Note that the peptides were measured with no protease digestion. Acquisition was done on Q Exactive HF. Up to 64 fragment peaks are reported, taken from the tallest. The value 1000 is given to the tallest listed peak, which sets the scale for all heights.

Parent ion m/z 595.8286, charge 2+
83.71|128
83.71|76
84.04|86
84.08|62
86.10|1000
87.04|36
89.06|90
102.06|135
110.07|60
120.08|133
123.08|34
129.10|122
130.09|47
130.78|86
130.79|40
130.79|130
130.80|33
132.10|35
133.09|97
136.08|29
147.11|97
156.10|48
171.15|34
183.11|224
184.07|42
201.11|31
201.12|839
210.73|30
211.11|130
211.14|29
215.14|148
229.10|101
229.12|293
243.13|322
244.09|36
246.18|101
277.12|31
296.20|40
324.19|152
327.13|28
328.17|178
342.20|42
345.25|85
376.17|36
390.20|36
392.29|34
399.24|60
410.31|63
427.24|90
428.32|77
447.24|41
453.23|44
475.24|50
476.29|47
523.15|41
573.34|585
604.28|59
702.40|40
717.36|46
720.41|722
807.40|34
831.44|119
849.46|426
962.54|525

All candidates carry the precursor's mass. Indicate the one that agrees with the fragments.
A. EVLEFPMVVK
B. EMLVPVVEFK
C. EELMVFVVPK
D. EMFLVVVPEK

A

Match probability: 0.99
Ion assignments:
* 84.04 = imm E-H2O
* 84.08 = imm K-NH3
* 86.10 = imm L/I
* 102.06 = a1
* 120.08 = imm F
* 129.10 = y1-H2O
* 130.09 = y1-NH3
* 147.11 = y1
* 201.11 = int(PM-CO)
* 201.12 = a2
* 211.11 = b2-H2O
* 215.14 = int(LE-CO)
* 229.10 = int(PM)
* 229.12 = b2
* 243.13 = int(LE)
* 246.18 = y2
* 277.12 = int(EF)
* 324.19 = b3-H2O
* 328.17 = int(PMV)
* 342.20 = b3
* 345.25 = y3
* 376.17 = int(FPM)
* 390.20 = int(LEF)
* 427.24 = int(PMVV)
* 453.23 = b4-H2O
* 475.24 = int(FPMV)
* 476.29 = y4
* 573.34 = y5
* 720.41 = y6
* 831.44 = y7-H2O
* 849.46 = y7
* 962.54 = y8